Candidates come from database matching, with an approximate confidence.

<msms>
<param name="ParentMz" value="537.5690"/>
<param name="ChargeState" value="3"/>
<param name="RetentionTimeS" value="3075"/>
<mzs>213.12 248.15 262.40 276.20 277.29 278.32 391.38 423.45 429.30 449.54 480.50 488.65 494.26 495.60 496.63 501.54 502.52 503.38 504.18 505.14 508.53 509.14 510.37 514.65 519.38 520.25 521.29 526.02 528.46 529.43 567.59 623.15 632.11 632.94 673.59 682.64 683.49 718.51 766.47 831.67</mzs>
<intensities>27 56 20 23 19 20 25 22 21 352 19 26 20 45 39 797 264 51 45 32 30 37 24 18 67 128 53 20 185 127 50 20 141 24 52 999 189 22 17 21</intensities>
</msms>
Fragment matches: b2 = 248.15; b7(2+) = 423.45; y3 or y11-H2O(3+) = 449.54; y10(2+) = 632.11; y11(2+) = 682.64; y6 = 766.47
Possible sequences: {"SC[Carbamidomethyl]TEETHGFIC[Propionamide]QK": "45%"}

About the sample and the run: The sample analysed here came from Homo sapiens. The sample: material: carotid atherosclerotic plaque tissue; clinical group: carotid atherosclerosis; method: SDS-PAGE in-gel tryptic digest, label-free LC-MS/MS; fraction: gel band 2. The peptides come from proteins digested with trypsin. Note that fragmentation was by CID. Low-resolution MS/MS; allow 0.5 m/z on fragment masses.